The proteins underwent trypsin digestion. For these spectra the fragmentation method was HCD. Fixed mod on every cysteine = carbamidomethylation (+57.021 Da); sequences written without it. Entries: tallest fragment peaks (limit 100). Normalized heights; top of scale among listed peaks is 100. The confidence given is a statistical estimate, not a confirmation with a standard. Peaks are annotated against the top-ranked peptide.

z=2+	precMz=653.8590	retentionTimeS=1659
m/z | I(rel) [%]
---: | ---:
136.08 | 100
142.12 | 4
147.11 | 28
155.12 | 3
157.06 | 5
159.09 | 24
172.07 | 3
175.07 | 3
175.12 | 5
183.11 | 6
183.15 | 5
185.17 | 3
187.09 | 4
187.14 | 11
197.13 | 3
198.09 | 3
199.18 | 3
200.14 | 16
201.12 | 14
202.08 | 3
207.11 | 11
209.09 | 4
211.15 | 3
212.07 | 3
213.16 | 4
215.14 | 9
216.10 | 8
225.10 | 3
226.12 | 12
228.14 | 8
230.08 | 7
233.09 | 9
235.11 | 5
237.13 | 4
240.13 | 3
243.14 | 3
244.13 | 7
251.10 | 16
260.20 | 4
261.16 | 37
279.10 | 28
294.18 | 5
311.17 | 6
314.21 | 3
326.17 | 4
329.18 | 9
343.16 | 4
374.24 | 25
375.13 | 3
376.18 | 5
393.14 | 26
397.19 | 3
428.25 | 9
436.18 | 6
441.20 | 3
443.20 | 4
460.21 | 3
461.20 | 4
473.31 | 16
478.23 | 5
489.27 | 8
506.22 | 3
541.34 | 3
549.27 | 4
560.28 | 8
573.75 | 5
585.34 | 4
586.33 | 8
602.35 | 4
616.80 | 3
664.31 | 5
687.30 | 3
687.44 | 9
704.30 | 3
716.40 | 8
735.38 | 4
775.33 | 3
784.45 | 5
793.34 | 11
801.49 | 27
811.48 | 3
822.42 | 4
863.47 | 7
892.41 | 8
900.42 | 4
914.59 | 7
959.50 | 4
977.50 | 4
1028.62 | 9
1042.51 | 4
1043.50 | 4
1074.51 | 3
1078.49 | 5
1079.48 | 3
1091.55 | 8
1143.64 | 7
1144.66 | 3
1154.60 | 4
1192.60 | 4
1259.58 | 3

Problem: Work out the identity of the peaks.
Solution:
  147.11 y1
  261.16 y2
  374.24 y3
  473.31 y4
  687.44 y6
  801.49 y7
  1028.62 y9
  1143.64 y10
  279.10 b2
  393.14 b3
  506.22 b4
  244.13 y2-NH3
  784.45 y7-NH3
  375.13 b3-H2O
  251.10 a2
  478.23 a4
  185.17 int. IV-CO
  187.14 int. TI-CO
  197.13 int. TI-H2O
  198.09 int. NT-H2O
  200.14 int. NI-CO
  202.08 int. DN-CO
  213.16 int. IV
  215.14 int. TI
  216.10 int. NT
  228.14 int. NI
  230.08 int. DN
  311.17 int. INT-H2O
  314.21 int. TIV
  329.18 int. INT
  343.16 int. DNI
  428.25 int. NTIV
  136.08 Y immonium

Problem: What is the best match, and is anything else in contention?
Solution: YDNINTIVLNK [0.99]

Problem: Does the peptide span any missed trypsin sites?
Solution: Missed sites: 0.

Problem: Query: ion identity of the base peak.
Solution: m/z 136.08, ion Y immonium, the immonium ion of tyrosine.

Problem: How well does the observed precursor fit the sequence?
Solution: A theoretical m/z of 653.8537 puts the error at +8.1 ppm.

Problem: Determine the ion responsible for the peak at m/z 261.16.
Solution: Identity of m/z 261.16: y2 - the last 2 residues (NK), charge 1+.